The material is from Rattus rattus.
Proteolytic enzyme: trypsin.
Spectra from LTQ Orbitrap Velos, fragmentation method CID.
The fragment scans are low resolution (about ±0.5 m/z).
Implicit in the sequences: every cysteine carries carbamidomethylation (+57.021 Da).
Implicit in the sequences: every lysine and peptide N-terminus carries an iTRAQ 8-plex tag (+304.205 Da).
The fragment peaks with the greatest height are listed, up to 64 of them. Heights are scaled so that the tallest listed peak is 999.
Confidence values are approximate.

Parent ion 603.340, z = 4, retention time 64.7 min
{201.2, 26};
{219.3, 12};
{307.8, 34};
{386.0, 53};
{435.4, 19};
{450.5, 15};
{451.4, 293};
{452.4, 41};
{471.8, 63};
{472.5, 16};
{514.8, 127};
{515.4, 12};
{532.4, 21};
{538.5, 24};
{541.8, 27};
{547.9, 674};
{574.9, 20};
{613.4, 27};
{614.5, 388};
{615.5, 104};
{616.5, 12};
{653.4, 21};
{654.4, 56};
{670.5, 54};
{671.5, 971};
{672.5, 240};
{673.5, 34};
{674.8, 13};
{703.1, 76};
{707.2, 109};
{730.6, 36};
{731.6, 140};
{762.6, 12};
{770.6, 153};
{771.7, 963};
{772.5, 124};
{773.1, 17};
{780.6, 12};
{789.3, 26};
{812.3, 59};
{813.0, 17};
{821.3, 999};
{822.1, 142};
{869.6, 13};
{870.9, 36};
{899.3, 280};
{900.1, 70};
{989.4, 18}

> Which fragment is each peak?
307.8 y2++ | 451.4 y1+ | 452.4 y1+ iso1 | 614.5 y2+ | 615.5 y2+ iso1 | 653.4 y3-H2O+ | 671.5 y3+ | 672.5 y3+ iso1 | 707.2 b10++ | 770.6 y4+ | 771.7 b11++ | 821.3 b12++ | 870.9 b13++ | 899.3 b14++

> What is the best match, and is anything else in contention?
ETPRVEPDLAEVVGYK (prob. 99%)

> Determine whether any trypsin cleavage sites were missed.
1 found, after R4.

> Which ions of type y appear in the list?
y1, y2, y3 and y4.